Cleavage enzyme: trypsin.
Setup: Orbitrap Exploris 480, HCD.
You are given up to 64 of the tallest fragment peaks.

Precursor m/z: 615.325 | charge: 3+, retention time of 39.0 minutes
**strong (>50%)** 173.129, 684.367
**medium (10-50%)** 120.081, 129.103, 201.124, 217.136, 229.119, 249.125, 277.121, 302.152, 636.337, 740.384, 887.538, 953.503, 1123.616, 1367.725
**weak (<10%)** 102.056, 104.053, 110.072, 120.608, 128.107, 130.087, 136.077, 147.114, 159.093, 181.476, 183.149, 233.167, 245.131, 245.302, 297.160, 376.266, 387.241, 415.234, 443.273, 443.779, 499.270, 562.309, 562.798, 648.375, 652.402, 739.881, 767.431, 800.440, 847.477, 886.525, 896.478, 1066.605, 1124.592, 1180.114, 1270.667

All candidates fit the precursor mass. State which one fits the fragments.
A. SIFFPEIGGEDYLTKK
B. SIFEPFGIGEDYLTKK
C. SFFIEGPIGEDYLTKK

Which one? B, SIFEPFGIGEDYLTKK.

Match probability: 99%
Annotated peaks: 147.114 [y1] | 652.402 [y5] | 767.431 [y6] | 896.478 [y7] | 953.503 [y8] | 1123.616 [y10] | 562.309 [y10^2+] | 1270.667 [y11] | 1367.725 [y12] | 684.367 [y12^2+] | 201.124 [b2] | 129.103 [y1-18] | 130.087 [y1-17] | 739.881 [y13-18^2+] | 740.384 [y13-17^2+] | 173.129 [a2] | 217.136 [internal-PF-28] | 245.131 [internal-PF] | 249.125 [internal-FE-28] | 277.121 [internal-FE] | 302.152 [internal-PFG] | 415.234 [internal-PFGI] | 102.056 [E immonium] | 120.081 [F immonium] | 136.077 [Y immonium]